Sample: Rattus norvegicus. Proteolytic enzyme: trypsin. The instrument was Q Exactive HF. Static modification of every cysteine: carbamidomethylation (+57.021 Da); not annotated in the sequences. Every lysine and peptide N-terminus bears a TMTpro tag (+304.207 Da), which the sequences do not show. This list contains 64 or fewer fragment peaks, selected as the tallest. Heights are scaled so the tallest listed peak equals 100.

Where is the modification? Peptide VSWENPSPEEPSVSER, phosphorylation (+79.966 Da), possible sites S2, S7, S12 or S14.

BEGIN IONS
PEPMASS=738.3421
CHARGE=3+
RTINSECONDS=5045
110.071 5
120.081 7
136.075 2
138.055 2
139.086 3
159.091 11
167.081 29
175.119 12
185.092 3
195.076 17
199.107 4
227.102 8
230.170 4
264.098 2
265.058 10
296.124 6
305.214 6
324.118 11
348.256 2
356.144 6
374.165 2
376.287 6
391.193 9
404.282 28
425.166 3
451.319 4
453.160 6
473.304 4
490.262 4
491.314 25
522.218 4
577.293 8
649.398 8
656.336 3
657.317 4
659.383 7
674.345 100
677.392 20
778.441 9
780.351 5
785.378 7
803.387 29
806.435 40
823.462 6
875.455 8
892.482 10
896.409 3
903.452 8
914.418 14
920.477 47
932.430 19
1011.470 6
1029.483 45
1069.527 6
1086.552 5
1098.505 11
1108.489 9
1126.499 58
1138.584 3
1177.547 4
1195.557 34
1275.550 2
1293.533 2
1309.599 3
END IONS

The ion evidence from b2 at 491.314, b4 at 806.435 and b5 at 920.477 matches a modified S7 and not a modification on S2. When tested against y6 at 674.345, y7 at 803.387 and y9 at 1029.483, the placement at S7 holds and the placement at S12 does not. Looking at y6 at 674.345, y7 at 803.387 and y9 at 1029.483, the match is with S7, not with S14. Localized to S7: VSWENPS[+79.9663]PEEPSVSER.

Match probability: 0.99
Peak identities: 674.35: y6 | 920.48: b5 | 1029.48: y9 | 806.44: b4 | 1195.56: y11-H3PO4 | 803.39: y7 | 167.08: int(PS-H2O) | 404.28: b1 | 491.31: b2 | 677.39: b3 | 932.43: y8 | 914.42: y8-H2O | 175.12: y1 | 1098.51: y10-H3PO4 | 159.09: imm W | 265.06: int(PS[+79.9663]) | 892.48: a5 | 391.19: y3 | 778.44: a4 | 903.45: b5-NH3 | 649.40: a3 | 227.10: int(PE) | 577.29: y5 | 659.38: b3-H2O | 785.38: y7-H2O | 376.29: a1 | 1011.47: y9-H2O | 305.21: intact tag | 356.14: int(PEE) | 1086.55: b7-H3PO4 | 490.26: y4 | 657.32: y6-NH3 | 199.11: int(PE-CO) | 473.30: b2-H2O | 656.34: y6-H2O | 1309.60: y12-H3PO4 | 185.09: int(PS) | 1293.53: y11 | 374.17: y3-NH3